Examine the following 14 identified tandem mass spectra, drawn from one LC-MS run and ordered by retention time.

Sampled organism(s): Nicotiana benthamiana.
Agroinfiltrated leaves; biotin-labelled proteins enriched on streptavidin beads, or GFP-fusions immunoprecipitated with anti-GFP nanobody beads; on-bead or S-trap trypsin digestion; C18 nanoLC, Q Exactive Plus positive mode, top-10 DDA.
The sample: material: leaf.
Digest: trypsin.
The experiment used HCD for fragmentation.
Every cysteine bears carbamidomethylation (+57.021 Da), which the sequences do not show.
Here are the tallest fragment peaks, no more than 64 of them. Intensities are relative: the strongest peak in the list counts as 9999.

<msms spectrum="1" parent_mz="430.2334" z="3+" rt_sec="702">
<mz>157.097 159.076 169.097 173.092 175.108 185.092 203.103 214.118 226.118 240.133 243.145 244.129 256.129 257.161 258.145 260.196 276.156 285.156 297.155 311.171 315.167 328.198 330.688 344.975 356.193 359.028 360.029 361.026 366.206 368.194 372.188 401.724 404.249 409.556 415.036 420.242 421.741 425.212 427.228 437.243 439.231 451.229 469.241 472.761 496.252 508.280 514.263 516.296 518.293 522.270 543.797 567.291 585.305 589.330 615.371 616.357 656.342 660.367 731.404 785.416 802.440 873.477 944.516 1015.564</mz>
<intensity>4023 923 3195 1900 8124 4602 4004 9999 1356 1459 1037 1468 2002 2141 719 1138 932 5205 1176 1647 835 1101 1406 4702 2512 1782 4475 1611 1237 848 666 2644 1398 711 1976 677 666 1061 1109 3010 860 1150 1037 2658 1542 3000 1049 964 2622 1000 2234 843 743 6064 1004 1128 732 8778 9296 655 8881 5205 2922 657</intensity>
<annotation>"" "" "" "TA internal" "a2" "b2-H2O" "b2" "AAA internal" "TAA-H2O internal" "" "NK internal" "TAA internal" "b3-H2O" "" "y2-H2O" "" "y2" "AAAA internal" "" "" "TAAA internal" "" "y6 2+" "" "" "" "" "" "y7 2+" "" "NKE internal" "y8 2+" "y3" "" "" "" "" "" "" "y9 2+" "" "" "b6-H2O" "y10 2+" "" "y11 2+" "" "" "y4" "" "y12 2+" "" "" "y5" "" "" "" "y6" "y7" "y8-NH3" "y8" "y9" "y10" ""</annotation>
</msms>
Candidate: TTAAAAAAAANKEK
Match confidence: 0.99

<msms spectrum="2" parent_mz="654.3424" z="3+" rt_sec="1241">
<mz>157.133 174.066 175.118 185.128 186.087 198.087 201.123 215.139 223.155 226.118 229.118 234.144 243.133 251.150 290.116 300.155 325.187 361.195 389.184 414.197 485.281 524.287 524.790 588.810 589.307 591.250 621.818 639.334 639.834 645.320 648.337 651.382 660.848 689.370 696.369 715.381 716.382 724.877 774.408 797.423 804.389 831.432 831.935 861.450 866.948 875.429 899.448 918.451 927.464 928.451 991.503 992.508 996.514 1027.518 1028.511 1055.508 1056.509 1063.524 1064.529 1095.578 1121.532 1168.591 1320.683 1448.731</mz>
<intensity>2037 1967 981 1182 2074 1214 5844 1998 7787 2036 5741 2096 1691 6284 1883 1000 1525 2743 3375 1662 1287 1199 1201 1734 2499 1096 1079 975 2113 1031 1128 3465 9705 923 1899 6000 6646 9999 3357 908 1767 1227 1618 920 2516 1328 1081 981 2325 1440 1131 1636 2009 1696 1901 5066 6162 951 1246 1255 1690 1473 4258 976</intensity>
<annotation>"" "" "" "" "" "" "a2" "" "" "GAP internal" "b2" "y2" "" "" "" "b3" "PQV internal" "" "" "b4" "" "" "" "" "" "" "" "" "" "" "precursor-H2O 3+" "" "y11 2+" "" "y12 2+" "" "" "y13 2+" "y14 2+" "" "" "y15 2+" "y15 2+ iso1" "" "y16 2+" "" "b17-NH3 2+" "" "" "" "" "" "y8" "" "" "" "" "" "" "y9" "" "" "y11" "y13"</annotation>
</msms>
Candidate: VEANVGAPQVNYRESISK
Match confidence: 0.99

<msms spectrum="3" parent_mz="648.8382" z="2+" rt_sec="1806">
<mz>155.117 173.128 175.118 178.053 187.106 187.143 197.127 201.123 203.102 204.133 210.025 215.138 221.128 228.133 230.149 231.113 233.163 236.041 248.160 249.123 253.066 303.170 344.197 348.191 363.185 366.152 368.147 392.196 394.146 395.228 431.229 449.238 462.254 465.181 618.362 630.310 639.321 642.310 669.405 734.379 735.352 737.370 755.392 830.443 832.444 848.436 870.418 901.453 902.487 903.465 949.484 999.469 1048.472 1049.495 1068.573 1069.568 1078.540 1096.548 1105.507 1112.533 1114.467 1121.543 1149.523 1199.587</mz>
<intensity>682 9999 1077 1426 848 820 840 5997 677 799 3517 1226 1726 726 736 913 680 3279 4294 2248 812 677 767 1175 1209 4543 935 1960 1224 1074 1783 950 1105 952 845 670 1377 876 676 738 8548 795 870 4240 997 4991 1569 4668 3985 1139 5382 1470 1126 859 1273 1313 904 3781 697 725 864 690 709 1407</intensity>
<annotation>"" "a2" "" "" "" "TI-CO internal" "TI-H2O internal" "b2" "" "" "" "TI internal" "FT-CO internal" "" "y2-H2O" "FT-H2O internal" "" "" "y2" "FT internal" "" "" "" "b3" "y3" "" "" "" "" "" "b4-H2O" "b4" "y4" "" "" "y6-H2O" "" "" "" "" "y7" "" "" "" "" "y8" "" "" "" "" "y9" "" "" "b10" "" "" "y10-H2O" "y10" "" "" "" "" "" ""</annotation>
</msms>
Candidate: SLFTISGEVDTK
Match confidence: 0.99

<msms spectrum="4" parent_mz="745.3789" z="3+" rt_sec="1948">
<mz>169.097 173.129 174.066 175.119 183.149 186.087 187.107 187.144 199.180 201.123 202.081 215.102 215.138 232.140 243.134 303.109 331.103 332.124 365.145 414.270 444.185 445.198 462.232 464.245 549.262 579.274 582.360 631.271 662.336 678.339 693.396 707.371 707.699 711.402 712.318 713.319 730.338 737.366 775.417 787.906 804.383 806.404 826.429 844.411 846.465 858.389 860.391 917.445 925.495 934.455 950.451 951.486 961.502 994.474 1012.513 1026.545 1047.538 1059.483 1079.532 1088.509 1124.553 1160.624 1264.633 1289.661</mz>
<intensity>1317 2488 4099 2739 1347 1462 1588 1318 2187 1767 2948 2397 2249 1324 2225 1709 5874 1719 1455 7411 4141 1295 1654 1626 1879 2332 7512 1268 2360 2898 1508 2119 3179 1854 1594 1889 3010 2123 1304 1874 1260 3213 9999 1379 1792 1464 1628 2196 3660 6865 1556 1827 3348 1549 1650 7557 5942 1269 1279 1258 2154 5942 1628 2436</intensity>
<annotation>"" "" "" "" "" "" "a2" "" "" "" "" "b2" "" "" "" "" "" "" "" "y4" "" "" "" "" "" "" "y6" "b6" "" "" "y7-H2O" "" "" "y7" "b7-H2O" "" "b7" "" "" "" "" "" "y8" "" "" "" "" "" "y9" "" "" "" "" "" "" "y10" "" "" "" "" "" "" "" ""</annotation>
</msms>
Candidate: VDTNSNVYTTITVDEPAPGLK
Match confidence: 0.90

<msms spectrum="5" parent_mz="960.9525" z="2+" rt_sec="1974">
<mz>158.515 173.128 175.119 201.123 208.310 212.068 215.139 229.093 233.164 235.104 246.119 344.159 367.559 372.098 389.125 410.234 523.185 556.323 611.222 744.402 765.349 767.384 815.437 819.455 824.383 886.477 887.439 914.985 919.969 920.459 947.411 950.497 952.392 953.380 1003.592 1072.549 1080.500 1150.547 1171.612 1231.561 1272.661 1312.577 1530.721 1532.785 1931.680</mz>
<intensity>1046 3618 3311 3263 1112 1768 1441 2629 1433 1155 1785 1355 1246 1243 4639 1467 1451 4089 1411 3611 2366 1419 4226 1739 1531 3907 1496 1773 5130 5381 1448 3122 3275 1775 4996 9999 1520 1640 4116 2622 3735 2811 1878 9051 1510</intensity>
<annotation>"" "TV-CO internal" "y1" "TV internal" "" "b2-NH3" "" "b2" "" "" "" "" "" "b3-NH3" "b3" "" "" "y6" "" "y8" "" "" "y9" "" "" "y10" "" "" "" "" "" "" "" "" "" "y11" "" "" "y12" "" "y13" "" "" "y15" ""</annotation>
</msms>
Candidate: NNCPYTVWAASTPIGGGR
Match confidence: 0.99

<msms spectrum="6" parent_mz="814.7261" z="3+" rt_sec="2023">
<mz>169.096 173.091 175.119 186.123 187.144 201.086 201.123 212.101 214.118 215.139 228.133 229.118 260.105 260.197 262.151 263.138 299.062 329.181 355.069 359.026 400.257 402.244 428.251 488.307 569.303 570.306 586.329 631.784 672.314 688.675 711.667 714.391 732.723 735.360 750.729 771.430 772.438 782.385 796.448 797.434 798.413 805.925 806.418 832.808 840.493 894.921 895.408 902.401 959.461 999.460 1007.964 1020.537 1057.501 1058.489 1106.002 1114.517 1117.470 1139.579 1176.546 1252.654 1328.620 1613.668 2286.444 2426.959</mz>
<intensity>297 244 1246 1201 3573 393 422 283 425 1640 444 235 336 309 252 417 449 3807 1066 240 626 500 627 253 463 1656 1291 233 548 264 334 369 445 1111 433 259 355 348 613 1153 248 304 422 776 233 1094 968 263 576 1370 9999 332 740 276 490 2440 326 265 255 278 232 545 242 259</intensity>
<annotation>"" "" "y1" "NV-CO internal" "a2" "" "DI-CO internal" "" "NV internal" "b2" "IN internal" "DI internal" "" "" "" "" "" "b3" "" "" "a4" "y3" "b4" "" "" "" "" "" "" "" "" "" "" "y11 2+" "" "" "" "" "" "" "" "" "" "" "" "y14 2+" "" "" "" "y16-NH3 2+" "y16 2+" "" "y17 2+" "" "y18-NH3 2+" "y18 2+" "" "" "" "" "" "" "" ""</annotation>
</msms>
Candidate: TINVPEGFDYELYNRNDINR
Match confidence: 0.90

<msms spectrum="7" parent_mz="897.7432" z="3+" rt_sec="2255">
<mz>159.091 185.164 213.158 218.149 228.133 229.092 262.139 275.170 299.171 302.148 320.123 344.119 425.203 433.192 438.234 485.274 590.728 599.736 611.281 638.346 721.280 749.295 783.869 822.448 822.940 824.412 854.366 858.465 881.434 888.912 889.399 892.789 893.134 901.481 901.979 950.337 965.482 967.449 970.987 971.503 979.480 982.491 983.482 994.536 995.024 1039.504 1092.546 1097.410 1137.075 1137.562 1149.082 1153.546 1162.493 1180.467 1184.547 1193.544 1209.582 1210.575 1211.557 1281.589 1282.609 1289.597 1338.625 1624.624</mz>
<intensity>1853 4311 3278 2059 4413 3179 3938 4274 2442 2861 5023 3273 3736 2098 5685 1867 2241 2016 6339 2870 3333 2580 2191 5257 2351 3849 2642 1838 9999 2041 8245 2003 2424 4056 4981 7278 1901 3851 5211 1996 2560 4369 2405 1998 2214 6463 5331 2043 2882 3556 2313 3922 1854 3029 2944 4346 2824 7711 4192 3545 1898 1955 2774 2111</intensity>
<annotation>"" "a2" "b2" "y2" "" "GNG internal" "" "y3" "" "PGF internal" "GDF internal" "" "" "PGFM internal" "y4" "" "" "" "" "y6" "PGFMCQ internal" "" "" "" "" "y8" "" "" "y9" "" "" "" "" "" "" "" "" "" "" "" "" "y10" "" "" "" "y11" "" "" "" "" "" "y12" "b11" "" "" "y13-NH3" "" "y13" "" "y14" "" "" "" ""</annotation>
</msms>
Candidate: VIPGFMCQGGDFTAGNGTGGESIYGAK
Match confidence: 0.99

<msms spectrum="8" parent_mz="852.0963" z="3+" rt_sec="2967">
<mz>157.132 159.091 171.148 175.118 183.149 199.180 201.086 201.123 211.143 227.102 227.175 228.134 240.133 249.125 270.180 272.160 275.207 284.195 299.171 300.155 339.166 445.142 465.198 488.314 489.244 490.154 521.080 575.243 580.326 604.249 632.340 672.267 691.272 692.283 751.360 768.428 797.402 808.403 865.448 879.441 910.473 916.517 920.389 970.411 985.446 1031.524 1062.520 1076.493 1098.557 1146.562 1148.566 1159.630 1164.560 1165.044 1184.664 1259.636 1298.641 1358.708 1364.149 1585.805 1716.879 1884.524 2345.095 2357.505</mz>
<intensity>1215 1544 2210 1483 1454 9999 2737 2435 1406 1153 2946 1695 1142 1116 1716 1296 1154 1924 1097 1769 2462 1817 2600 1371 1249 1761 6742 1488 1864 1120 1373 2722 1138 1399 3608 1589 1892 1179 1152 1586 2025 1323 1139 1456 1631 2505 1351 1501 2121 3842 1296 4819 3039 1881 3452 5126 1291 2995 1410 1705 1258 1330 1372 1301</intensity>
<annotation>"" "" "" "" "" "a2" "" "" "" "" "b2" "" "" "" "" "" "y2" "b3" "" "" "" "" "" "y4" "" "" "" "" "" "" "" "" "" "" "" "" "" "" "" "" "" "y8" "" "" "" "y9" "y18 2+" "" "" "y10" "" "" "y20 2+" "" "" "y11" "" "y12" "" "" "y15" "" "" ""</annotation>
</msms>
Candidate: IIGFDEYMNLVLDDAEEVNVKK
Match confidence: 0.99

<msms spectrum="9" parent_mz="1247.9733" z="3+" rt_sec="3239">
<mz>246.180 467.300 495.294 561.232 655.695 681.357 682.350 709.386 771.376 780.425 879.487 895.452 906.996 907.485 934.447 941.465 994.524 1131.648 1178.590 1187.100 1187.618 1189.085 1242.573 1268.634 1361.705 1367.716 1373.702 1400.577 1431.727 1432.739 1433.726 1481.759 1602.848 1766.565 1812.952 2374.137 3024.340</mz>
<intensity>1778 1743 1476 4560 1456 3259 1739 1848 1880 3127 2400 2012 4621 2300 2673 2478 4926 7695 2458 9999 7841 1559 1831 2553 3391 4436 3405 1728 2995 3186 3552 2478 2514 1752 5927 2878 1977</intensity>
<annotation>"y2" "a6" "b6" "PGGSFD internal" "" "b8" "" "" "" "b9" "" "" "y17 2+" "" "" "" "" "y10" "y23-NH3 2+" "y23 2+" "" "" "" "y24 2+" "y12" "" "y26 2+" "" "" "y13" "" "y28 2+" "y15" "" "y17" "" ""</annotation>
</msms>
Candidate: VAGGPLGEVTDPLYPGGSFDPLGLADDPEAFAELKVK
Match confidence: 0.90

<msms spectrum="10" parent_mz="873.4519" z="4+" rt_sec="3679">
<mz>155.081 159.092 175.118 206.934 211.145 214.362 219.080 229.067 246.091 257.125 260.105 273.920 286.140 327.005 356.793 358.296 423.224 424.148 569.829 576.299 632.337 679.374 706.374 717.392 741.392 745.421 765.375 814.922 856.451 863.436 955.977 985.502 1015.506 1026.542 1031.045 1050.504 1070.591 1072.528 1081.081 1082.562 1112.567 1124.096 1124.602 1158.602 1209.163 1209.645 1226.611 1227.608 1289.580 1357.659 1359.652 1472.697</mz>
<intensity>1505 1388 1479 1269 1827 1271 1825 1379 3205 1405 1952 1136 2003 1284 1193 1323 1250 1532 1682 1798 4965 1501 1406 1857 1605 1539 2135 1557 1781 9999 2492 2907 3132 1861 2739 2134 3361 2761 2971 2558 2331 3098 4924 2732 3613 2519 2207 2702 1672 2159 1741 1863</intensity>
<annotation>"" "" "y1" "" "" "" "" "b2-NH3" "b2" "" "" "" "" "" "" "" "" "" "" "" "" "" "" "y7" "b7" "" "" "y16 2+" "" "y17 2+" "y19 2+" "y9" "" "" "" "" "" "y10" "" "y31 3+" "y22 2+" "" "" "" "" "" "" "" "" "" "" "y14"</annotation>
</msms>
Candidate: MNPLVSVLHLYDVVNAPGVTADISHMDTGAVVR
Match confidence: 0.90

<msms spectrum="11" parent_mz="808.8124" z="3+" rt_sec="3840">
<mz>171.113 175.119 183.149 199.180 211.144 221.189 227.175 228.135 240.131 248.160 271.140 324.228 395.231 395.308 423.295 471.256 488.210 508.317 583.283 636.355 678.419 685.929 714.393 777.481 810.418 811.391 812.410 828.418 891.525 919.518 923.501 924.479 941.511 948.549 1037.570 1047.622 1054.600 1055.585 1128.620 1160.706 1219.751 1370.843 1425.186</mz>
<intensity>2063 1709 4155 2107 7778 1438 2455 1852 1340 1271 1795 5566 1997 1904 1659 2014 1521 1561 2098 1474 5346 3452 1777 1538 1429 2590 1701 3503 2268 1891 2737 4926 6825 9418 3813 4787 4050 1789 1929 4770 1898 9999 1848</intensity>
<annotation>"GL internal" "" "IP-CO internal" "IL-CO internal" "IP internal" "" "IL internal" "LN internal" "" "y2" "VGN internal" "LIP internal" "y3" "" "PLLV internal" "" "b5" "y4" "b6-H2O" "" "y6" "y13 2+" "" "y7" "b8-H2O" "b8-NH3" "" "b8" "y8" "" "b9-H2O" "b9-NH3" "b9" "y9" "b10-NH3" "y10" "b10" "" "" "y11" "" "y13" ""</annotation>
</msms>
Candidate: TGNNTILNLIPLLVGNVGLIFTK
Match confidence: 0.99

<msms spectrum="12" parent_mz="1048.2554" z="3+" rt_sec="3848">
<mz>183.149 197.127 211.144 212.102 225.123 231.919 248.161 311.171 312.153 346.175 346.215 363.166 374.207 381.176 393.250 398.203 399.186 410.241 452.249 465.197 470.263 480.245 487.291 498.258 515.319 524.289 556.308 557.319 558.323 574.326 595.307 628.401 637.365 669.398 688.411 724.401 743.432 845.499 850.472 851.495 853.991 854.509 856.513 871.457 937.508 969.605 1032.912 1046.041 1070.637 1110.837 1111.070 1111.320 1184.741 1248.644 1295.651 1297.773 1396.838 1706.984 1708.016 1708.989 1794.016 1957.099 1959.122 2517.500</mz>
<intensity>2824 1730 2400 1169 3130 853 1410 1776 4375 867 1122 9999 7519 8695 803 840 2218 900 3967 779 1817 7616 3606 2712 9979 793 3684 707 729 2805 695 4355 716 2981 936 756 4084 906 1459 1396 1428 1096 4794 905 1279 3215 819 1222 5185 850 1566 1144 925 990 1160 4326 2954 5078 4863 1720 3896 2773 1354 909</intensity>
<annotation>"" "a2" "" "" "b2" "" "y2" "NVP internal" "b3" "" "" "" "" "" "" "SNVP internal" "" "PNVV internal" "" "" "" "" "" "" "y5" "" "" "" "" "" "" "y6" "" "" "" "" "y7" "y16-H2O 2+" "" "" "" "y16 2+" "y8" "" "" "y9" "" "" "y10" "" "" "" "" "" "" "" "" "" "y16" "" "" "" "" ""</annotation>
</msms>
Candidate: (pyro)-QISNVPIHLSIYSPNVVDLTLIDLPGLTK
Match confidence: 0.90

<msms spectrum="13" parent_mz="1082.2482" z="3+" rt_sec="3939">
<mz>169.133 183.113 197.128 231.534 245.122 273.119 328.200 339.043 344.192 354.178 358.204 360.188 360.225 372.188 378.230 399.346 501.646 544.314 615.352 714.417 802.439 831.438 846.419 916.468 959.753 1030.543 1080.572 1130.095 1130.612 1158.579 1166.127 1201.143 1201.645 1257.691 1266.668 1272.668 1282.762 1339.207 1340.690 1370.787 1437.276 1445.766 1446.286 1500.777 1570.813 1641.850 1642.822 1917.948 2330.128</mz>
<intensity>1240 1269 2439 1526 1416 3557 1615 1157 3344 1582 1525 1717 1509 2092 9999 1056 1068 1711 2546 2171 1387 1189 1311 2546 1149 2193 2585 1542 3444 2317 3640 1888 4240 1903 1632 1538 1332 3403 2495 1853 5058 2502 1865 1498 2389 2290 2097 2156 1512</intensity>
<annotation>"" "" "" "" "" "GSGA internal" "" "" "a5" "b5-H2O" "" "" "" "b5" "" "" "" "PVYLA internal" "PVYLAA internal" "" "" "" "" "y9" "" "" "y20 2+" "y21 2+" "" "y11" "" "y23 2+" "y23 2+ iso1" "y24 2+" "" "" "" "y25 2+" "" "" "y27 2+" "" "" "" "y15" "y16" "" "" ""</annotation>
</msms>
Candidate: VGSGAPVYLAAVLEYLAAEVLELAGNAARDNK
Match confidence: 0.90

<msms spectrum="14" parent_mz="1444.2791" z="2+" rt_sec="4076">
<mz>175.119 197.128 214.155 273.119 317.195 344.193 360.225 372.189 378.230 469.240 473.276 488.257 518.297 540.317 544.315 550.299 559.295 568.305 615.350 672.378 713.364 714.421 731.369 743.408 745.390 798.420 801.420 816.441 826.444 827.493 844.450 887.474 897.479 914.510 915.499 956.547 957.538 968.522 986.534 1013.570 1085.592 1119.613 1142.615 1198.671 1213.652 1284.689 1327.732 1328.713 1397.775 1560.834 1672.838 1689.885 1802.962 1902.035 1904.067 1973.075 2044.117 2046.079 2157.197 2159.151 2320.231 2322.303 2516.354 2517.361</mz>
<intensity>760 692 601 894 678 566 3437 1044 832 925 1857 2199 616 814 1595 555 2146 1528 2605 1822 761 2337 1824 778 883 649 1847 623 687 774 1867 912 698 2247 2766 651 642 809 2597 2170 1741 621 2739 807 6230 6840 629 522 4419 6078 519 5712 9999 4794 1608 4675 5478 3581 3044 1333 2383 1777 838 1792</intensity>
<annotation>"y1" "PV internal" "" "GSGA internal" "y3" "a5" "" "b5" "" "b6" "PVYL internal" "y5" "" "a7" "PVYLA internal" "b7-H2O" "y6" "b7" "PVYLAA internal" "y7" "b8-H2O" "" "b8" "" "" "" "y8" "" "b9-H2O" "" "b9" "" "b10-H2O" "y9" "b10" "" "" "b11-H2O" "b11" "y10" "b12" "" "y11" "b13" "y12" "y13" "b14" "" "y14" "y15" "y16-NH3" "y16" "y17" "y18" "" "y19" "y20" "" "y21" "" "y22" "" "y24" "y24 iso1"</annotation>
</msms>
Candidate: VGSGAPVYLAAVLEYLAAEVLELAGNAAR
Match confidence: 0.99